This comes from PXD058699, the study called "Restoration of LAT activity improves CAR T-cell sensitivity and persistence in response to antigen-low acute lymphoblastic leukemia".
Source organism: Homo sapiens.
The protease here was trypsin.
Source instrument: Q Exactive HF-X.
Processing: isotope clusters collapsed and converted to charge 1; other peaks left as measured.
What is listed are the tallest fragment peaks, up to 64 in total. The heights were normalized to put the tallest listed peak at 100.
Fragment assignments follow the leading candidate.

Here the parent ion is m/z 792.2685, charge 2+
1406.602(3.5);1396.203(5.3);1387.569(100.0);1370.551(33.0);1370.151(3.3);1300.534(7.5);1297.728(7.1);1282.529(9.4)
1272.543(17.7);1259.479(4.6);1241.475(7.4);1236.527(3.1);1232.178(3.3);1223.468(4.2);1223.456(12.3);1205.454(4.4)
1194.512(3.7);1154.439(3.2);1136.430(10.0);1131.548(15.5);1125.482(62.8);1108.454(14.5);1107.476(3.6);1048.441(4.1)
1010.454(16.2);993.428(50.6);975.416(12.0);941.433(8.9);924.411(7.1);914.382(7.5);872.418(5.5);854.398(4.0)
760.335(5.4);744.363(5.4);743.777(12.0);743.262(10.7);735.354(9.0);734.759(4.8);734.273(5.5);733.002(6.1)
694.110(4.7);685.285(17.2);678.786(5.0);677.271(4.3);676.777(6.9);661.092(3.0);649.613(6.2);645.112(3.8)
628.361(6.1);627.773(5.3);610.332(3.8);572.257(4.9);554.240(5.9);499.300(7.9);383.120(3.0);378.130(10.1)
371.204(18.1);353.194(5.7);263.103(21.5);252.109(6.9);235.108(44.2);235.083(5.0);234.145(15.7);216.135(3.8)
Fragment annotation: 235.108 a2, 263.103 b2, 371.204 y3, 234.145 y2, 1223.456 y10-H3PO4, 378.130 b3, 941.433 y8-H3PO4, 499.300 y4, 353.194 y3-H2O, 872.418 y7, 734.759 y11++, 854.398 y7-H2O, 216.135 y2-H2O, 610.332 y5-H2O
Peptide: DFDS[Phospho]S[Phospho]EDEKHSK - very high
Monoisotopic mass: 1582.5226 Da
Precursor error: -0.1 ppm
Explained intensity: 23%
Backbone bonds with an ion: 7 of 11
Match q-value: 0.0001
From protein: Transcriptional regulator ATRX (ATRX, P46100)
Protein positions: 846-857
Stretches of unproven order: E6-E8, S11-K12